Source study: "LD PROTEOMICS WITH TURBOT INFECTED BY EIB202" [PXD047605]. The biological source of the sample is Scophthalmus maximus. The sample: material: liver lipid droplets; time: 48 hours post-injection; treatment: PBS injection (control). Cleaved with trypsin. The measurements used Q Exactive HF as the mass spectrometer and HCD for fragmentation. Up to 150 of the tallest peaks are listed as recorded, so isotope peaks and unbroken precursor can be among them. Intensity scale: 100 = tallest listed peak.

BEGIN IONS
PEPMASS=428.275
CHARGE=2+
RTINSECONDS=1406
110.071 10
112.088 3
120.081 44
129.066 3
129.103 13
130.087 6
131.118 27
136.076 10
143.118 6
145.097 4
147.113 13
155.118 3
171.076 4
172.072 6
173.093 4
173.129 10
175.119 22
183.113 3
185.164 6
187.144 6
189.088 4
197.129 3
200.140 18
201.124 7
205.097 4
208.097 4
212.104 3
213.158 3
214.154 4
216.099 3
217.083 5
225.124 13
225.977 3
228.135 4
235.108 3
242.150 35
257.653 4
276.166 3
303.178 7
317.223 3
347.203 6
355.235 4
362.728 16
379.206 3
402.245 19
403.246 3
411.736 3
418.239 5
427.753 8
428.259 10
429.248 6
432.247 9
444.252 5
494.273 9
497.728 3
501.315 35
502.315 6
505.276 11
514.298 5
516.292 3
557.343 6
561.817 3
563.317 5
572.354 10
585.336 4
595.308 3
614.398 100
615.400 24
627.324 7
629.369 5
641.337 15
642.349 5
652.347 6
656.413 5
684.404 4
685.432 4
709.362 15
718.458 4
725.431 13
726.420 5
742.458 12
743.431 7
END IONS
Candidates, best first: {"LQLVVQR": "high"}
Mods: none
Formula: C38H70N12O10
Order not fixed by the main ion series: none
What each peak is:
imm. R-NH3: 112.088
y1+: 175.119
a2+: 214.154
b2-NH3+: 225.124
b2+: 242.150
y2+: 303.178
b3+: 355.235
y3+: 402.245
y3+ isotope: 403.246
y4+: 501.315
y4+ isotope: 502.315
y5+: 614.398
y5+ isotope: 615.400
y6-NH3+: 725.431
y6+: 742.458